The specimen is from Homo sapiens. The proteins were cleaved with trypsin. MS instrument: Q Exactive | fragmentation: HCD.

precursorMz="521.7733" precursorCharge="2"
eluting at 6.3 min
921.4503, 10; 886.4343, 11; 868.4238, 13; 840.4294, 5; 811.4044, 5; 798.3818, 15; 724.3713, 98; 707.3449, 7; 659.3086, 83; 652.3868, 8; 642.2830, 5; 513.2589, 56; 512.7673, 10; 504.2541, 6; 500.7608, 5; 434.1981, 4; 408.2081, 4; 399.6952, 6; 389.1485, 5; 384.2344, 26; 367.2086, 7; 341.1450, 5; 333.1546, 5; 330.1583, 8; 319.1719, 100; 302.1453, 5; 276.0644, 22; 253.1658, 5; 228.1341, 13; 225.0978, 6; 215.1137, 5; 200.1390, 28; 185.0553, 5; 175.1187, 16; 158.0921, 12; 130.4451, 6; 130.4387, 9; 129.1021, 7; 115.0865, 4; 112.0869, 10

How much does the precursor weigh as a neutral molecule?
1041.532 Da, where the mass equals 2 times (m/z − 1.00728).

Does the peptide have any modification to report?
No modifications to list.

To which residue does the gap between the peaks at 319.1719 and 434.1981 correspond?
Peak-to-peak difference 115.0262; matches aspartate (D), residue mass 115.0269.

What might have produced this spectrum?
NLRPQDSGR - 0.99

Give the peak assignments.
175.1187 → y1
319.1719 → y3
434.1981 → y4
659.3086 → y6
330.1583 → y6^2
408.2081 → y7^2
228.1341 → b2
384.2344 → b3
724.3713 → b6
811.4044 → b7
868.4238 → b8
158.0921 → y1-17
215.1137 → y2-17
302.1453 → y3-17
642.2830 → y6-17
798.3818 → y7-17
399.6952 → y7-17^2
367.2086 → b3-17
707.3449 → b6-17
200.1390 → a2
840.4294 → a8
512.7673 → precursor-18^2
513.2589 → precursor-17^2
341.1450 → internal PQD
112.0869 → imm. R-17

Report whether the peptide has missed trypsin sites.
Missed cleavages: none.

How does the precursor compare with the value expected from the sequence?
Against the calculated m/z of 521.7731, the error is +0.5 ppm.